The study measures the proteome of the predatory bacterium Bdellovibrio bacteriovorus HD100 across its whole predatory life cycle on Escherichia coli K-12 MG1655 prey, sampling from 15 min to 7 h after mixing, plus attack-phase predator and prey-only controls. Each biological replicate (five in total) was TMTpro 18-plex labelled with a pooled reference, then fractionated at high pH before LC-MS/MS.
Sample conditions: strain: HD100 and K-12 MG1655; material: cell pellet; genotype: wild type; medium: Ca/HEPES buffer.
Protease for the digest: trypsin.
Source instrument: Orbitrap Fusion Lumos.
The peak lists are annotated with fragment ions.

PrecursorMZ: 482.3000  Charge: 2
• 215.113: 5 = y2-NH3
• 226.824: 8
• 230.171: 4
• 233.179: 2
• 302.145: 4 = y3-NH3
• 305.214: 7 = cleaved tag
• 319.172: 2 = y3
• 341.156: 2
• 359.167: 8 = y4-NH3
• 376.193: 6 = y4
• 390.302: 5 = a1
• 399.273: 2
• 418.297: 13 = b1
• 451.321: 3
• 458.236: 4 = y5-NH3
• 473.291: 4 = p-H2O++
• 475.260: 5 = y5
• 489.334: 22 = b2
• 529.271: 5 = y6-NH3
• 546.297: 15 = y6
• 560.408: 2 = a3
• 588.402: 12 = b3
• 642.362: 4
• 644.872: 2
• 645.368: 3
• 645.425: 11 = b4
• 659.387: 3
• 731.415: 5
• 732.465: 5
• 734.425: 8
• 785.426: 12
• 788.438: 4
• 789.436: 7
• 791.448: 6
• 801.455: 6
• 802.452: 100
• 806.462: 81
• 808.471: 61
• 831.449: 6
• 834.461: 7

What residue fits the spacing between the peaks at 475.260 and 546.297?
Gap 71.037: alanine (A), residue mass 71.037.

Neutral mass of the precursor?
First m/z − 1.00728, then × 2: 962.585 Da.

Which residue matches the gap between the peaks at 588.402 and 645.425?
For a gap of 57.023, the match is glycine (G), with residue mass 57.021.

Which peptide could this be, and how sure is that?
[TMTpro]-IAVGSGR [99%]

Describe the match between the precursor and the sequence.
The m/z should be 482.2990 in theory, so the error is +2.2 ppm.